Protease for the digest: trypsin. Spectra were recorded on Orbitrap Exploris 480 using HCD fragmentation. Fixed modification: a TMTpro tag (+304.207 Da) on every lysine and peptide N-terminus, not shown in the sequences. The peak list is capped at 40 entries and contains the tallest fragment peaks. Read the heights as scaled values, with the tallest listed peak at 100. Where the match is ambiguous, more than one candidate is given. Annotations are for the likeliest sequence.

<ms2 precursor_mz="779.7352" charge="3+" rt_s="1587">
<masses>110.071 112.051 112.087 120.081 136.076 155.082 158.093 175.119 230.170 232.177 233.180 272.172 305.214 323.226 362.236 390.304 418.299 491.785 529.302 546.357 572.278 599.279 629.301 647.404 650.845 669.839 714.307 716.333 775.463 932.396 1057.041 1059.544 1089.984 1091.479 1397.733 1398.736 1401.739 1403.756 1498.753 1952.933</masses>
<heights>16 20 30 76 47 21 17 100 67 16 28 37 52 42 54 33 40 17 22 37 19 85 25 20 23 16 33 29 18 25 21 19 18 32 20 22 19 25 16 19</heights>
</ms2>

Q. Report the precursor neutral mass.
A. 2336.184 Da, obtained as 3 × (m/z − 1.00728).

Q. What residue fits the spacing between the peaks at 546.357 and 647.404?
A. The gap amounts to 101.047; the matching residue is threonine (T) at residue mass 101.048.

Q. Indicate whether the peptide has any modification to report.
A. Yes. Modification entry: oxidation on M5.

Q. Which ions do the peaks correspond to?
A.
mz,ion
175.119,y1 +R
529.302,y6(2+)
650.845,y8(2+) +QD
418.299,b1 +L
546.357,b2 +Q
647.404,b3 +T
775.463,b4 +Q
158.093,y1-NH3
1498.753,y10-CH4SO
390.304,a1
112.087,R-NH3 immonium
136.076,Y immonium
305.214,cleaved tag

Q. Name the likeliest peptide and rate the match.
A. LQTQM[+15.9949]DQDEGTKYR
Assignment confidence: very strong, 99%

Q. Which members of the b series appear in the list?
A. b1, b2, b3 and b4.